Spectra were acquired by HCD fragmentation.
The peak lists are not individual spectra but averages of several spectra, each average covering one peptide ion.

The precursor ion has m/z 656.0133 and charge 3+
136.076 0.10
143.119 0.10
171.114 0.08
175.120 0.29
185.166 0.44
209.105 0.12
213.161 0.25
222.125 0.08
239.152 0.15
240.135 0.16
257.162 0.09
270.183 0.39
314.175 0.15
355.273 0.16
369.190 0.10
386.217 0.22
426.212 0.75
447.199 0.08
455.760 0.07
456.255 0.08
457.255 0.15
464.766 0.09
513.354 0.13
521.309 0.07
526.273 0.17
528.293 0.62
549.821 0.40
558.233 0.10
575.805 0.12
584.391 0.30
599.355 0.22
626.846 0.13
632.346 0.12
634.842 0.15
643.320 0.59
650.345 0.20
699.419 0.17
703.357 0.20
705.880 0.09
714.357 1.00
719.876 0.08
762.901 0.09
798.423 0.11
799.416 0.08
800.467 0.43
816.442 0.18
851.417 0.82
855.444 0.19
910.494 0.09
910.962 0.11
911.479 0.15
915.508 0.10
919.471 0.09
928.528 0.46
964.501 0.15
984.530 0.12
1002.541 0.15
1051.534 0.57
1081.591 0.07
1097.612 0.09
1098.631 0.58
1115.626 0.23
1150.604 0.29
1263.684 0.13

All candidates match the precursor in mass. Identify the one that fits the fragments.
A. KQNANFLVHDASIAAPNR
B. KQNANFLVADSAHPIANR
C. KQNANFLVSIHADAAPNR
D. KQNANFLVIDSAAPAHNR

KQNANFLVSIHADAAPNR, listed as C. For the b and y ions, the match counts are 21 for A, 16 for B, 28 for C and 17 for D.

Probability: 99%
Annotated peaks: 175.120 y1, 185.166 internal-LV-CO, 209.105 internal-HA, 213.161 internal-LV, 239.152 b2-H2O, 240.135 b2-NH3, 257.162 b2, 369.190 y3-NH3, 386.217 y3, 426.212 y8++, 447.199 internal-NANF, 457.255 y4, 526.273 y10++, 528.293 y5, 575.805 y11++, 626.846 b11++, 632.346 y12++, 643.320 y6, 650.345 prec-NH3+++, 703.357 b6, 705.880 y13++, 714.357 y7, 719.876 b13++, 762.901 y14++, 798.423 y15++, 799.416 b7-NH3, 816.442 b7, 851.417 y8, 855.444 y16++, 910.962 y17-NH3++, 911.479 y17-NH3++ isotope, 915.508 b8, 919.471 y17++, 964.501 y9, 984.530 b9-H2O, 1002.541 b9, 1051.534 y10, 1097.612 b10-H2O, 1115.626 b10, 1150.604 y11, 1263.684 y12